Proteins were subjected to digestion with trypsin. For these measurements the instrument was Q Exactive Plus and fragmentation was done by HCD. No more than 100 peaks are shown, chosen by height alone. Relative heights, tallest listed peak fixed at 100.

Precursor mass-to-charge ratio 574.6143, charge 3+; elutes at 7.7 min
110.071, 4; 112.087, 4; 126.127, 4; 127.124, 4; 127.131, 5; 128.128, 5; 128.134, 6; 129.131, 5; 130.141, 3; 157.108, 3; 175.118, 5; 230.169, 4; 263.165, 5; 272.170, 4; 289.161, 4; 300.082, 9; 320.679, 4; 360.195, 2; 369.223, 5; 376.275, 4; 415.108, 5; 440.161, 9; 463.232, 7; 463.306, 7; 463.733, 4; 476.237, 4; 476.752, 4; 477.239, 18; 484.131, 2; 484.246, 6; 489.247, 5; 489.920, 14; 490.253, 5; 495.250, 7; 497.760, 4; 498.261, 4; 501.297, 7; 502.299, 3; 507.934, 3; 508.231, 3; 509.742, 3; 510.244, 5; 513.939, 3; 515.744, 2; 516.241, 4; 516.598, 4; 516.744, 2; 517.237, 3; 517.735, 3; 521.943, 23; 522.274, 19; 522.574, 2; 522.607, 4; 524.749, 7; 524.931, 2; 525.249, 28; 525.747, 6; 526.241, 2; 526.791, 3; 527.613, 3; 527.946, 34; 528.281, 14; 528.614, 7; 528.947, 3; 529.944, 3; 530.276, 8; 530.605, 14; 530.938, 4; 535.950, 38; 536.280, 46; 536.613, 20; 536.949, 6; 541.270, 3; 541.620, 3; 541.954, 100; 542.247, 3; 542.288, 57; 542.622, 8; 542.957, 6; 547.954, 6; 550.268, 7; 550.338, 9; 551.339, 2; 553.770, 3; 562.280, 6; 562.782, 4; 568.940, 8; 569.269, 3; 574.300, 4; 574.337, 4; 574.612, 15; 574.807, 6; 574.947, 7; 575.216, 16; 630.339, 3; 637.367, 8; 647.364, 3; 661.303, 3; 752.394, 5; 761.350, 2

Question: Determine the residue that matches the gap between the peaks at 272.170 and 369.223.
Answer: Subtraction gives 97.053, which matches the residue mass of proline (P) (97.053).

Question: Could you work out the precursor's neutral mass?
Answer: From (m/z − 1.00728) × 3 we get 1720.821 Da.

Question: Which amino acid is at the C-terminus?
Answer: Arginine, symbol R.

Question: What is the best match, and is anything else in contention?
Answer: (+229.16)-RDES(+79.97)REDRPPR, secure, 99%

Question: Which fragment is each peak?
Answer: 112.09 imm R-NH3, 126.13 tag reporter, 127.12 tag reporter, 127.13 tag reporter, 128.13 tag reporter, 128.13 tag reporter, 129.13 tag reporter, 130.14 tag reporter, 157.11 y1-H2O, 175.12 y1, 230.17 intact tag, 263.17 y4²⁺, 272.17 y2, 320.68 y5²⁺, 369.22 y3, 497.76 y8-H3PO4²⁺, 498.26 y8-H3PO4²⁺ isotope, 501.30 b2, 502.30 b2 isotope, 541.95 p-H3PO4³⁺, 542.29 p-H3PO4³⁺ isotope, 542.62 p-H3PO4³⁺ 2nd isotope, 542.96 p-H3PO4³⁺ 3rd isotope, 550.27 b7-H3PO4²⁺, 562.28 y9-H3PO4²⁺, 562.78 y9-H3PO4²⁺ isotope, 568.94 p-NH3³⁺, 569.27 p-NH3³⁺ isotope, 574.61 p³⁺, 574.95 p³⁺ isotope, 630.34 b3

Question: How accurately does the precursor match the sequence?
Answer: The calculated m/z equals 574.6142; accordingly, the error equals +0.1 ppm.